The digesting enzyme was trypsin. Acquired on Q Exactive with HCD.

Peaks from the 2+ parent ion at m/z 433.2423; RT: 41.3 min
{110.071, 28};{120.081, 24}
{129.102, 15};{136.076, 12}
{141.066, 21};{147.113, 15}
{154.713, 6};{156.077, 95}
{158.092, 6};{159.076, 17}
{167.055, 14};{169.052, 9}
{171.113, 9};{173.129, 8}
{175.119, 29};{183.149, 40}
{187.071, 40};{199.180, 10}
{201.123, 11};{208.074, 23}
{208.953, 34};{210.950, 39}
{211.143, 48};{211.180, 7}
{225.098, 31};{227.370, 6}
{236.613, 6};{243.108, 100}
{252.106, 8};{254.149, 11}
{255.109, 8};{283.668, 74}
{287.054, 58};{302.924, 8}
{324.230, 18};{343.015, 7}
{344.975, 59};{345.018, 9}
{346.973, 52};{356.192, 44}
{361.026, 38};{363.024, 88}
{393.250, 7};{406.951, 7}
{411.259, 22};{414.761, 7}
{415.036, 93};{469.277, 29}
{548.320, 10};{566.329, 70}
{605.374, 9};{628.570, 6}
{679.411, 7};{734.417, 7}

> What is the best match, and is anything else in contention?
- ADLPLLSH (confidence 99%)

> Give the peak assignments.
156.077 y1
243.108 y2
356.192 y3
469.277 y4
566.329 y5
283.668 y5²⁺
679.411 y6
187.071 b2
225.098 y2-H2O
548.320 y5-H2O
159.076 a2
324.230 LPL internal
411.259 PLLS internal
110.071 imm(H)

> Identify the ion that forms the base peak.
The peak at m/z 243.108 is the ion y2, which here means the last 2 residues (SH), charge 1+.

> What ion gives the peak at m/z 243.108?
The peak at m/z 243.108 is the ion y2, which here means the last 2 residues (SH), charge 1+.